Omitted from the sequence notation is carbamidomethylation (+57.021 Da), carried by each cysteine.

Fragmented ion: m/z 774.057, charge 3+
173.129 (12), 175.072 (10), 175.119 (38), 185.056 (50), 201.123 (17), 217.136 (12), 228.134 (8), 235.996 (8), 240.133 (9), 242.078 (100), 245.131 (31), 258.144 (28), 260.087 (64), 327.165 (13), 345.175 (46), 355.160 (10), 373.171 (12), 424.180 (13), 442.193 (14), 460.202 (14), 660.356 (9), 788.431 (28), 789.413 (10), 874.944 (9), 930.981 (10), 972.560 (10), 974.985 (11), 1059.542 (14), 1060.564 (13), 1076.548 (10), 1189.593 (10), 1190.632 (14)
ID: DSGISLGAVSDLEPYWEAVRR [0.90]
Modified residues: none
Chemical formula: C102H158N28O34
Explained intensity: 71%
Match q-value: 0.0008
What each peak is: 173.13 int IS-CO, 175.07 a2, 175.12 y1, 185.06 b2-H2O, 201.12 int IS, 228.13 int GAV, 240.13 int SGI-H2O, 242.08 b3-H2O, 258.14 int SGI, 260.09 b3, 345.18 a4, 355.16 b4-H2O, 373.17 b4, 442.19 b5-H2O, 460.20 b5, 930.98 y16^2, 1059.54 y19^2, 1076.55 y8

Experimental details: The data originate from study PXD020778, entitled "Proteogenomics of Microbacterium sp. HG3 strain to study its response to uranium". The sample comes from Microbacterium sp. Sample details: strain: HG3. The protease used was trypsin. The measurements were made on Q Exactive HF.